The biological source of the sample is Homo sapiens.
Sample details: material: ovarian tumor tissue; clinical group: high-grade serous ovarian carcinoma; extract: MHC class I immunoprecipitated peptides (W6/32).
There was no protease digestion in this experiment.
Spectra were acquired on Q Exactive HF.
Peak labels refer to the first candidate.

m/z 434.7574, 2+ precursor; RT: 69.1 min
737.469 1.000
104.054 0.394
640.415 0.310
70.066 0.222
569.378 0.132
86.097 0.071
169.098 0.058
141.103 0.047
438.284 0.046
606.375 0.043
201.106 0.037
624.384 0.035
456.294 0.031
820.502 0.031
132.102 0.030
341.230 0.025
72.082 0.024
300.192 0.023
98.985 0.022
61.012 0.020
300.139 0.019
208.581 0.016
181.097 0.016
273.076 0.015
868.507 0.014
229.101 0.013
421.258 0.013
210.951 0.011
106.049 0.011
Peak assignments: y1 +L (132.102) | y3 +PA (300.192) | y4 +R (456.294) | y5 +L (569.378) | y6 +A (640.415) | y7 +P (737.469) | b2 +MP (229.101) | b3 +A (300.139) | y4-H2O (438.284) | a2 (201.106) | precursor (868.507) | int. PA-CO (141.103) | int. PA (169.098) | int. ALR (341.230) | int. PALRPA (606.375) | imm P (70.066) | imm L/I (86.097) | imm M (104.054)
Best match: MPALRPAL
Probability: 99%
Elemental formula: C39H69N11O9S; Calculated monoisotopic mass: 867.5000 Da; Mass error: +0.2 ppm; Intensity explained: 92%; Order not shown by the fragments: P6-A7